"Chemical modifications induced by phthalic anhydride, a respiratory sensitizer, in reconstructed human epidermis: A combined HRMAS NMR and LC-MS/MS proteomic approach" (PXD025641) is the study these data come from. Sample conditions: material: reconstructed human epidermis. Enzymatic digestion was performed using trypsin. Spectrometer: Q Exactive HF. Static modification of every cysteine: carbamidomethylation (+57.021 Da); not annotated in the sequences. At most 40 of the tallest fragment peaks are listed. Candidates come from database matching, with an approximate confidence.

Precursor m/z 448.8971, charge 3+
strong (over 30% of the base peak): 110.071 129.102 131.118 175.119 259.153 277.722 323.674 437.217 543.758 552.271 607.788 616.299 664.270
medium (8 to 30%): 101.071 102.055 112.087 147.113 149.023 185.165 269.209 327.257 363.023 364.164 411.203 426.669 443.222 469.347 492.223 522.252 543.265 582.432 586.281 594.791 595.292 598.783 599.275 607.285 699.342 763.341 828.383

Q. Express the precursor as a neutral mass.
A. It is 1343.669 Da, since (m/z − 1.00728) × 3 gives that value.

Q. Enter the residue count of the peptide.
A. 10 residues.

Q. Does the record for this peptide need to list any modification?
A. Nope.

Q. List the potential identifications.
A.
1. LQGERDEWRR (prob. 99%)

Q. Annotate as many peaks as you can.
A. y1 at 175.119 | y3++ at 259.153 | y4++ at 323.674 | y8++ at 552.271 | y9++ at 616.299 | y9+++ at 411.203 | b6 at 699.342 | b7 at 828.383 | y8-H2O++ at 543.265 | y8-NH3++ at 543.758 | y9-NH3++ at 607.788 | p-NH3+++ at 443.222 | Imm-Q at 101.071 | Imm-E at 102.055 | Imm-R-NH3 at 112.087